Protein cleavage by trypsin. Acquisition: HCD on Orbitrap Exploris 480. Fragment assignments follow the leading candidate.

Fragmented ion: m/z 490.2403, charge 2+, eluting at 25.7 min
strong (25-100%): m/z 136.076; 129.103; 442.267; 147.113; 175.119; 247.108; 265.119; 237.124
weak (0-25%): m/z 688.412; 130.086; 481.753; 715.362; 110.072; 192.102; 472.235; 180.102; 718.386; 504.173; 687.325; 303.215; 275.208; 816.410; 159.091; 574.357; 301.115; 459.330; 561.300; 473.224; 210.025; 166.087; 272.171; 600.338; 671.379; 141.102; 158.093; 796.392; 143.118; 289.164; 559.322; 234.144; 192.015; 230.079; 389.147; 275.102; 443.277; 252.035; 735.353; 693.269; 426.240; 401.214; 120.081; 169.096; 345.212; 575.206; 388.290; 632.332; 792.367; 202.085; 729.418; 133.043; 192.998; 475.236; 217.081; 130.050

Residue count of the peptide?
9 residues long.

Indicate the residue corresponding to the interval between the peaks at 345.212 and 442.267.
Taking the difference yields 97.055, in agreement with proline (P), residue mass 97.053.

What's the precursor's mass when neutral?
The calculation (m/z − 1.00728) × 2 returns 978.466 Da.

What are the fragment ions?
mz,ion
147.113,y1
345.212,y3
442.267,y4
600.338,y6
715.362,y7
816.410,y8
265.119,b2
129.103,y1-H2O
130.086,y1-NH3
247.108,b2-H2O
237.124,a2
136.076,imm(Y)

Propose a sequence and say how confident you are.
YTDSAPPTK - 99%

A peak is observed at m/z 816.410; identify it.
The peak at m/z 816.410 is the ion y8, which here means the last 8 residues (TDSAPPTK), charge 1+.

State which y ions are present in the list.
y1, y3, y4, y6, y7 and y8.